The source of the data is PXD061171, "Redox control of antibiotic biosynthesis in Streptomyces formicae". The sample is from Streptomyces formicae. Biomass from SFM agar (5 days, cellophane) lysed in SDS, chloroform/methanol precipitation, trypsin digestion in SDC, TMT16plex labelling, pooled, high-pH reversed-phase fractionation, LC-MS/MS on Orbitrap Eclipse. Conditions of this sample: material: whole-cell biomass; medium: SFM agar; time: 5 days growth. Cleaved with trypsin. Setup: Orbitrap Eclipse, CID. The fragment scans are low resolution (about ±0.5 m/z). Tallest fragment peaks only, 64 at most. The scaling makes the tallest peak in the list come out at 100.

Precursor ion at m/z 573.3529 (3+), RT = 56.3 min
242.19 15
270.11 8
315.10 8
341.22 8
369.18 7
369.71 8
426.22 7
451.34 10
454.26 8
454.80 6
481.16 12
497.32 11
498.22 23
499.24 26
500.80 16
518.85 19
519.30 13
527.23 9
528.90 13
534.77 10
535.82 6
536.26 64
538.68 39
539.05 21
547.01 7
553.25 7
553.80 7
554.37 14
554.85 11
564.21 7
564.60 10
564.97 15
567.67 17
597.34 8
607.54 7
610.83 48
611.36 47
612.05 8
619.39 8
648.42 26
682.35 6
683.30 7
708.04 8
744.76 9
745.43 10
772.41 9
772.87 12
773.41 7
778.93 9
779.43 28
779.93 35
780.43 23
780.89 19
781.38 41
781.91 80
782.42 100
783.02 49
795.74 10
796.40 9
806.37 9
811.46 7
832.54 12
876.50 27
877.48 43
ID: (+304.21)-K(+304.21)GLEAIPPER - 90%
PTMs: a TMTpro tag on the N-terminus and a TMTpro tag on K1
Monoisotopic mass: 1717.0384 Da
Mass error: -0.9 ppm
Share of listed intensity explained: 17%
Cleavages seen: 7 of 9
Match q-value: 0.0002
Protein's organism: Streptomyces formicae
Peak assignments: 369.18 = b1 2+ | 498.22 = y4 | 518.85 = b4 2+ | 554.37 = b5 2+ | 567.67 = precursor-H2O 3+ | 610.83 = b6 2+ | 611.36 = y5 | 682.35 = y6 | 708.04 = b8 2+ | 772.41 = b9 2+ | 811.46 = y7